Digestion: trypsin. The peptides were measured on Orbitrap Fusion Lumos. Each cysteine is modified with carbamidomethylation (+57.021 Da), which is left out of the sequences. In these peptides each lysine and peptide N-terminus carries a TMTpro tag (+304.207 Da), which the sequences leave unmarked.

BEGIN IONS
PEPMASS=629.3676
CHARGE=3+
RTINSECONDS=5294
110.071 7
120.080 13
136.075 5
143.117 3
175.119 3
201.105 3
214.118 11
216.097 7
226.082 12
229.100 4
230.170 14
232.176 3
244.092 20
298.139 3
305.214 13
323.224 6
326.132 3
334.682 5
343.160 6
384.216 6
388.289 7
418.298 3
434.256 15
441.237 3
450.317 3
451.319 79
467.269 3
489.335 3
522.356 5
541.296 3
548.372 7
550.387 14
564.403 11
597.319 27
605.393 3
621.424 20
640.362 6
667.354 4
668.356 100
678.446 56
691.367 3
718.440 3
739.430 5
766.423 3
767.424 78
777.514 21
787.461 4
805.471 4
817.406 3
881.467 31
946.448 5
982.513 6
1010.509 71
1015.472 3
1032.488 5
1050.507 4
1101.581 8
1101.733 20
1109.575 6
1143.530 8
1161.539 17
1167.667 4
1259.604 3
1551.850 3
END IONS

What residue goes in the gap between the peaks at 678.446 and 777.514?
Here the gap is 99.068, a match for valine (V) with its residue mass of 99.068.

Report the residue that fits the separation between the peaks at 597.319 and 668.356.
The interval measures 71.037 and matches alanine (A), residue mass 71.037.

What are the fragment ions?
- y(1), 451.319
- y(2), 564.403
- y(3), 621.424
- y(4), 678.446
- y(5), 777.514
- b(1), 434.256
- b(2), 597.319
- b(3), 668.356
- b(4), 767.424
- b(5), 881.467
- b(6), 1010.509
- b(7), 1109.575
- a(3), 640.362
- a(4), 739.430
- a(6), 982.513
- internal VN, 214.118
- internal NE-CO, 216.097
- internal NE-H2O, 226.082
- internal NE, 244.092
- internal VNE, 343.160
- imm Y, 136.075
- intact tag, 305.214

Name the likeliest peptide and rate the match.
EYAVNEVVGGIK
Chance of being right: 99%

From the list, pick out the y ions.
y1, y2, y3, y4 and y5.